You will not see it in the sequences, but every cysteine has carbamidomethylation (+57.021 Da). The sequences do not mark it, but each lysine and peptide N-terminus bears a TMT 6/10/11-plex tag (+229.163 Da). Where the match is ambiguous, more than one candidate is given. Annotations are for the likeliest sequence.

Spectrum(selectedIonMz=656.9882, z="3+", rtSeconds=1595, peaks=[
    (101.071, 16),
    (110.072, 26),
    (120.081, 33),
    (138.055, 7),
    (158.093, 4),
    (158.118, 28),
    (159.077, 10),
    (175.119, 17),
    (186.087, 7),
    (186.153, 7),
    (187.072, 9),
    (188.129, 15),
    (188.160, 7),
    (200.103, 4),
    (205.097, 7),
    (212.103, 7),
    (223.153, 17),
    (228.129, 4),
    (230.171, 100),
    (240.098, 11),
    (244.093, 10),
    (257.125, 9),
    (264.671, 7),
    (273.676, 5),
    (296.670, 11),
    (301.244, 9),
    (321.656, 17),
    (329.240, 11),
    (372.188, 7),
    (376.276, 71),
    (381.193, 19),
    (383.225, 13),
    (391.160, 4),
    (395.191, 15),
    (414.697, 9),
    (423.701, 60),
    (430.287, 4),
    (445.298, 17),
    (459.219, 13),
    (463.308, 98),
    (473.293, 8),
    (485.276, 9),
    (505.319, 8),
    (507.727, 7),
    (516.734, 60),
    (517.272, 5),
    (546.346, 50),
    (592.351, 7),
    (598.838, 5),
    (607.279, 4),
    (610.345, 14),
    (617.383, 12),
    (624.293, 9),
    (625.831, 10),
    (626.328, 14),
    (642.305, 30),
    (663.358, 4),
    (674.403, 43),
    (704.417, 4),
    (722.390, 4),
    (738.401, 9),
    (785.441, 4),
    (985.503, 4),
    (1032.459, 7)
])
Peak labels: {"101.071": "immonium Q", "110.072": "immonium H", "120.081": "immonium F", "158.093": "internal QG-CO", "159.077": "internal AD-CO", "186.087": "internal QG", "187.072": "internal AD", "200.103": "internal AQ", "205.097": "internal FG", "223.153": "y(2)-H2O(2+)", "230.171": "intact tag", "244.093": "internal GAD", "257.125": "internal AQG", "296.670": "y(3)-H2O(2+)", "321.656": "b(4)(2+)", "376.276": "y(1)", "383.225": "b(1)", "391.160": "internal DFGA", "395.191": "b(5)(2+)", "414.697": "b(6)-H2O(2+)", "423.701": "b(6)(2+)", "445.298": "y(2)-H2O", "459.219": "b(7)(2+)", "463.308": "y(2)", "507.727": "b(8)-H2O(2+)", "516.734": "b(8)(2+)", "546.346": "y(3)-CH4SO", "607.279": "b(10)-H2O(2+)", "610.345": "y(3)", "617.383": "y(4)-CH4SO", "624.293": "b(4)-H2O", "642.305": "b(4)", "674.403": "y(5)-CH4SO", "738.401": "y(5)", "1032.459": "b(8)"}
Match: H[Oxidation]SGDFGADAQGAM[Oxidation]SK
Estimated confidence: high, 90%
Other candidates: nothing close
PTMs: oxidation on H1 and oxidation on M13
Formula: C76[13C]8H131N21[15N]2O29S
Precursor mass error: +0.8 ppm
Intensity explained: 77%
Bond coverage: 10 of 14
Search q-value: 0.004
Species: Mus musculus
Measured neutral mass: 1967.943 Da
Order not shown by the fragments: S2-D4, A9-Q10, G11-A12

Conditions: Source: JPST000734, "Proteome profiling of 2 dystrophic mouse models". Sample from Mus musculus. The sample: strain: C57BL/6 background; material: tibialis anterior muscle; health: mixed: healthy and Duchenne muscular dystrophy models; time: 80 weeks of age; multiplexed genotypes: wild type, mdx, mdx52 (3 mice each); fraction: IEF fraction 57. The proteins underwent trypsin digestion. Instrument: Q Exactive (fragmentation by HCD).